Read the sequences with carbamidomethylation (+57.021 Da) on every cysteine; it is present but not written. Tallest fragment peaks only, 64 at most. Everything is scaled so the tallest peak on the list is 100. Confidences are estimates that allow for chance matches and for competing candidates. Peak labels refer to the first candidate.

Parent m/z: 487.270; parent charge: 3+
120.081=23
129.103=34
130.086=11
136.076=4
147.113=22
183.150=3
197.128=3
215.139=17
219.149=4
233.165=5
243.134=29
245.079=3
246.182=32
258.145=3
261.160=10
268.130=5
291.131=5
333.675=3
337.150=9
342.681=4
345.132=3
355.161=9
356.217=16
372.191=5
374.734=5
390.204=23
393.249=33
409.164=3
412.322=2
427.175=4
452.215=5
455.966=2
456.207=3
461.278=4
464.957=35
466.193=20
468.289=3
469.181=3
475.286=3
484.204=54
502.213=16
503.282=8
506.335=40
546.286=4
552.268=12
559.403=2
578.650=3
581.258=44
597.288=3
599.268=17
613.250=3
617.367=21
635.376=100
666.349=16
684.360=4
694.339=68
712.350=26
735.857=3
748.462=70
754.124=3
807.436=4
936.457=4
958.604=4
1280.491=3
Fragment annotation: 147.113: y1 | 246.182: y2 | 393.249: y3 | 197.128: y3²⁺ | 506.335: y4 | 635.376: y5 | 748.462: y6 | 374.734: y6²⁺ | 958.604: y8 | 245.079: b2 | 502.213: b4 | 599.268: b5 | 712.350: b6 | 129.103: y1-H2O | 130.086: y1-NH3 | 617.367: y5-H2O | 355.161: b3-H2O | 484.204: b4-H2O | 581.258: b5-H2O | 291.131: b5-H2O²⁺ | 694.339: b6-H2O | 807.436: b7-H2O | 936.457: b8-H2O | 684.360: a6 | 215.139: internal IE-CO | 233.165: internal LF-CO | 243.134: internal IE | 258.145: internal KE | 261.160: internal LF | 356.217: internal LIE | 372.191: internal ELF-H2O | 390.204: internal ELF | 120.081: imm(F)
Leading candidate: EDKEPLIELFVK
Match confidence: strong, 90%
Formula: C68H110N14O21
Protein match: Chloride intracellular channel protein 4 (CLIC4, Q9Y696)
Residues: 13-24
Residues the ladder does not order: E1-D2, K3-E4

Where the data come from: The biological material was derived from Homo sapiens. Peptides were fragmented with HCD.